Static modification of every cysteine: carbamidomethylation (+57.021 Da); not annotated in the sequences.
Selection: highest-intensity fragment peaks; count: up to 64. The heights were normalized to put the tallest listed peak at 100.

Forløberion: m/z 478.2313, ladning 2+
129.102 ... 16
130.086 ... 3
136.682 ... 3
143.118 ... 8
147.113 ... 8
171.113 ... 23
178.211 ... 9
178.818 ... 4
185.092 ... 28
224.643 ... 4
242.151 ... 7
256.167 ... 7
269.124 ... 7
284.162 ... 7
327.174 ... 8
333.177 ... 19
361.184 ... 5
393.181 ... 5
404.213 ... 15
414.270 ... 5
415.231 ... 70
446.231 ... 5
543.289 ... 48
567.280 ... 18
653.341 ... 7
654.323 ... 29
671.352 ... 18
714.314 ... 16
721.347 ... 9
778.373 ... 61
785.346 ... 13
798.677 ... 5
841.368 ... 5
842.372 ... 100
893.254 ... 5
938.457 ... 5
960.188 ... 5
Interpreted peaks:
842.372  y8
778.373  y8-CH4SO
171.113  b2
333.177  y3
567.280  y5
714.314  y6
129.102  y1-H2O
404.213  y4
785.346  y7
721.347  y7-CH4SO
147.113  y1
143.118  a2
242.151  b3
446.231  p-CH4SO²⁺
393.181  y7²⁺
130.086  y1-NH3
Peptide candidates:
1. LGAM(+15.99)YAGEK - 99%
PTMs: oxidation on M4
Error: -0.0 ppm
Share of listed intensity explained: 54%
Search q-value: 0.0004

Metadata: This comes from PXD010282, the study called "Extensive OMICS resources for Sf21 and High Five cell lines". The study's record names Spodoptera frugiperda and Trichoplusia ni. Sample details: strain: High Five; material: cells; extract: tryptic peptides, high pH reversed-phase prefractionated; method: MaxQuant Andromeda peak list, HCD FTMS. Digestion: trypsin. Fragment peaks have been charge-reduced to 1+ wherever their charge could be determined.